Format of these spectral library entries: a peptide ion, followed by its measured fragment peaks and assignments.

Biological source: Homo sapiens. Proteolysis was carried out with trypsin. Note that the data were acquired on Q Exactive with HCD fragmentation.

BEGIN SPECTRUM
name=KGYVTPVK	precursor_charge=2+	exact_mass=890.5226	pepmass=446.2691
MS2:
101.07 ... 4
102.06 ... 5
110.07 ... 8
111.04 ... 8
115.09 ... 4
120.08 ... 5
129.10 ... 100 y1-H2O
130.09 ... 38 y1-NH3
133.09 ... 10
136.08 ... 10 Imm-Y
140.14 ... 11
143.12 ... 13
145.06 ... 4
146.06 ... 4
147.11 ... 54 y1
149.04 ... 7
155.07 ... 17
157.10 ... 7
157.13 ... 5
158.06 ... 15
167.06 ... 22
168.06 ... 5
169.10 ... 6 b2-NH3
169.13 ... 10
173.08 ... 6
175.12 ... 11
185.13 ... 4
186.12 ... 6 b2
187.14 ... 7
193.10 ... 31
195.12 ... 7
197.13 ... 11
201.12 ... 6
213.12 ... 6
215.14 ... 5
216.10 ... 5
225.04 ... 8
229.15 ... 4 y2-NH3
246.18 ... 9 y2
283.18 ... 5
292.17 ... 12
343.23 ... 28 y3
347.17 ... 4
348.12 ... 5
359.03 ... 54
361.03 ... 13
429.23 ... 9
434.24 ... 6
437.76 ... 6 p-NH3 2+
444.28 ... 9 y4
514.26 ... 4
531.29 ... 10 b5-H2O
532.29 ... 4
549.31 ... 14 b5
568.32 ... 5
569.32 ... 15
570.33 ... 15
620.30 ... 10
647.36 ... 4
706.41 ... 5 y6
732.40 ... 4
733.38 ... 6
745.42 ... 7 b7
763.44 ... 27 y7
END SPECTRUM
Conf.: very strong, 99%

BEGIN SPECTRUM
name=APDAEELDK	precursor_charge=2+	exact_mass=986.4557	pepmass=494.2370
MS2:
101.07 ... 6
102.06 ... 10 Imm-E
110.07 ... 29
115.09 ... 7
120.08 ... 12
127.09 ... 3
129.10 ... 40 y1-H2O
130.09 ... 24 y1-NH3
136.08 ... 9
140.14 ... 24
141.10 ... 67 a2
143.12 ... 8
147.11 ... 40 y1
156.08 ... 4
157.17 ... 3
159.08 ... 11 DA-CO internal
167.09 ... 7
169.10 ... 25 b2
175.12 ... 8
183.11 ... 3
185.09 ... 15 PD-CO internal
187.07 ... 3 DA internal
193.10 ... 7
195.08 ... 3
199.07 ... 3
199.18 ... 6
201.09 ... 6 AE internal
201.12 ... 3
211.11 ... 3
212.10 ... 6
213.09 ... 38 PD internal
215.08 ... 3
217.12 ... 25
226.12 ... 9
242.11 ... 3
244.13 ... 3 y2-H2O
251.07 ... 3
259.09 ... 3 EE internal
262.14 ... 20 y2
270.11 ... 9
284.12 ... 16 b3
292.17 ... 6
316.11 ... 7 DAE internal
330.13 ... 3 AEE internal
351.17 ... 6
369.18 ... 16
373.13 ... 4
375.22 ... 15 y3
432.15 ... 8
433.15 ... 44
445.16 ... 8 DAEE internal
449.71 ... 6 y8-H2O 2+
458.72 ... 100 y8 2+
504.27 ... 17
542.21 ... 7 PDAEE internal
633.30 ... 12 y5
648.33 ... 3
653.43 ... 3
704.35 ... 31 y6
719.37 ... 6
770.32 ... 3
819.22 ... 3
819.37 ... 72 y7
916.42 ... 14 y8
END SPECTRUM
Conf.: very strong, 99%